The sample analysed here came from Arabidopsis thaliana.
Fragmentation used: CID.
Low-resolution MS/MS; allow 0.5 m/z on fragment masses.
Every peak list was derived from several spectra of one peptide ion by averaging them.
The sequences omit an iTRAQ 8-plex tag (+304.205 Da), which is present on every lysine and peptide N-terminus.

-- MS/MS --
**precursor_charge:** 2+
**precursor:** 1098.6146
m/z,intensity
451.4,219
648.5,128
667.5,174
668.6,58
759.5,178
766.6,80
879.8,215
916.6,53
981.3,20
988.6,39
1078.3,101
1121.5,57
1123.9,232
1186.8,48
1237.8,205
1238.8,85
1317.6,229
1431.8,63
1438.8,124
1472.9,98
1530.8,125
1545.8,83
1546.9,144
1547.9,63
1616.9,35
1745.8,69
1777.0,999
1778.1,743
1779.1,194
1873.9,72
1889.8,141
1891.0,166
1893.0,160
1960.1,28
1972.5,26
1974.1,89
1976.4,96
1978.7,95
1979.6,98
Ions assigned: y1 +K at 451.4; y3 +SE at 667.5; y4 +V at 766.6; y5 +L at 879.8; y9 at 1237.8; y14 at 1777.0; b4 at 759.5; b10 at 1317.6; b13 +LVS at 1616.9; b14 +E at 1745.8; y3 isotope at 668.6; y9 isotope at 1238.8; y14 isotope at 1778.1
Top candidate: DPLESIDSGVLVSEK [0.99]
Mods: only the fixed ones | Formula: C82[13C]14H162N22[15N]2O33 | Monoisotopic mass: 2195.2147 Da | Cleavages seen: 8 of 14 | Protein: Magnesium-chelatase subunit ChlI-1, chloroplastic (CHLI1, P16127)